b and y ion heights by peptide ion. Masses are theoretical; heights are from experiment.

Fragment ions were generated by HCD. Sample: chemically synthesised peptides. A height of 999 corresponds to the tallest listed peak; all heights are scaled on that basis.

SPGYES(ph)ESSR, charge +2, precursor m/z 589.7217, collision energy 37
175.119 999 y1
185.092 869 b2
242.114 899 b3
262.151 230 y2
349.183 519 y3
405.177 130 b4
478.226 400 y4
546.206 270 y9^2
645.224 230 y5
994.351 380 y8

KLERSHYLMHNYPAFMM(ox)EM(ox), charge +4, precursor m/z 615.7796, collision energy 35
166.053 999 y1
242.186 30 b2
295.096 80 y2
376.214 20 b6^2
432.561 80 b10^3
442.131 30 y3
457.746 40 b7^2
470.575 310 b11^3
514.288 80 b8^2
524.930 180 b12^3
557.280 60 b13^3
573.172 20 y4
579.808 130 b9^2
580.959 160 b14^3
629.982 40 b15^3
648.338 190 b10^2
705.359 290 b11^2
751.421 20 b6
786.891 280 b12^2
835.417 30 b13^2
870.936 290 b14^2
888.330 20 y7
914.484 30 b7
944.470 150 b15^2
1009.990 10 b16^2
1027.568 20 b8
1158.609 50 b9

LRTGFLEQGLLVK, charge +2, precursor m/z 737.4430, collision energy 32
147.113 709 y1
246.181 649 y2
270.192 90 b2
344.711 20 b6^2
359.265 280 y3
371.240 20 b3
409.232 40 b7^2
472.349 40 y4
473.261 110 b8^2
501.772 549 b9^2
529.371 90 y5
558.314 300 b10^2
575.330 60 b5
614.856 100 b11^2
657.429 90 y6
664.390 20 b12^2
680.901 70 y12^2
688.414 150 b6
786.472 50 y7
817.457 280 b7
899.556 50 y8
945.515 160 b8
1002.537 759 b9
1046.625 10 y9
1103.646 30 y10
1115.621 999 b10
1204.694 80 y11
1228.705 839 b11
1327.773 390 b12

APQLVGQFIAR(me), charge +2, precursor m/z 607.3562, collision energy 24
169.097 80 b2
189.135 50 y1
260.172 70 y2
297.156 140 b3
373.256 50 y3
410.240 350 b4
509.308 400 b5
520.324 110 y4
523.311 170 y9^2
566.330 30 b6
571.838 659 y10^2
648.383 100 y5
694.388 20 b7
705.404 999 y6
804.473 559 y7
841.457 10 b8
917.557 290 y8
954.541 20 b9
1025.578 20 b10
1045.615 200 y9

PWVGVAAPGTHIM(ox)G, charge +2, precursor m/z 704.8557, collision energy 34
223.075 20 y2
284.139 999 b2
336.159 40 y3
383.208 160 b3
440.229 170 b4
473.218 120 y4
537.280 30 b11^2
539.298 50 b5
574.265 30 y5
610.335 30 b6
631.287 30 y6
681.372 40 b7
728.340 500 y7
799.377 120 y8
870.414 130 y9
936.494 10 b10
969.482 30 y10
1026.504 190 y11
1073.553 20 b11
1125.572 120 y12
1311.651 10 y13

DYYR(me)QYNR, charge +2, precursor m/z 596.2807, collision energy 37
175.119 470 y1
279.098 270 b2
289.162 90 y2
452.225 230 y3
457.236 70 y6^2
538.767 999 y7^2
580.284 430 y4
612.278 70 b4
740.336 130 b5
903.400 120 b6
1017.442 130 b7

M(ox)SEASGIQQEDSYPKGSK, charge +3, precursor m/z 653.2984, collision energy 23
235.075 500 b2
364.117 300 b3
435.154 100 b4
516.314 100 y5
633.802 200 y11^2
718.854 500 y13^2
762.370 799 y14^2
797.889 999 y15^2
862.410 699 y16^2
881.436 100 y8
905.926 400 y17^2
1010.479 100 y9

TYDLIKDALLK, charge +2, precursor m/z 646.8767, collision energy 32
147.113 553 y1
260.197 338 y2
265.118 338 b2
373.281 77 y3
380.145 999 b3
400.766 46 y7^2
444.318 215 y4
457.308 92 y8^2
493.229 338 b4
514.821 323 y9^2
559.345 323 y5
596.353 215 y10^2
606.313 108 b5
687.440 645 y6
800.524 584 y7
849.435 92 b7
913.608 323 y8
920.472 230 b8
1028.635 784 y9
1033.556 200 b9
1146.641 46 b10
1191.698 31 y10

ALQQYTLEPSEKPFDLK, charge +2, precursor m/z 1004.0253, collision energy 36
147.113 120 y1
185.128 270 b2
260.197 250 y2
313.187 320 b3
375.224 140 y3
441.246 130 b4
522.292 70 y4
530.787 30 y9^2
604.309 60 b5
619.345 999 y5
702.374 10 y12^2
705.357 30 b6
747.440 190 y6
818.441 20 b7
876.483 40 y7
963.515 30 y8
1044.536 20 b9
1060.567 440 y9
1189.610 50 y10
1302.694 50 y11
1403.742 60 y12
1566.805 30 y13

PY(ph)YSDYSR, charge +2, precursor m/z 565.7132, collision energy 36
175.119 340 y1
262.151 110 y2
341.090 859 b2
425.214 919 y3
504.153 140 b3
540.241 150 y4
591.185 70 b4
627.273 430 y5
706.212 240 b5
790.337 999 y6
869.275 20 b6
1033.366 729 y7

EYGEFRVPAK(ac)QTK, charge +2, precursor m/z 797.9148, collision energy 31
147.113 619 y1
248.160 779 y2
293.113 130 b2
350.135 50 b3
376.219 230 y3
546.325 280 y4
558.830 430 y9^2
610.309 180 b10^2
651.862 330 y11^2
674.338 60 b11^2
714.414 669 y6
724.862 130 b12^2
733.394 699 y12^2
782.347 380 b6
813.483 180 y7
881.415 529 b7
969.584 140 y8
978.468 50 b8
1049.505 390 b9
1116.652 220 y9
1219.611 999 b10
1302.716 330 y11
1347.669 639 b11
1448.717 230 b12

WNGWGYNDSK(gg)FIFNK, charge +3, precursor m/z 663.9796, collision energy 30
147.113 310 y1
261.156 679 y2
301.130 360 b2
334.692 30 y5^2
358.151 250 b3
408.224 999 y3
455.761 110 y6^2
499.277 160 y7^2
521.308 490 y4
556.790 90 y8^2
613.812 180 y9^2
668.377 839 y5
695.344 200 y10^2
723.854 559 y11^2
816.894 220 y12^2
845.405 450 y13^2
902.426 220 y14^2
910.515 210 y6
922.413 40 b14^2
993.385 50 b8
997.547 290 y7
1112.573 220 y8
1226.616 260 y9
1389.680 60 y10
1446.701 160 y11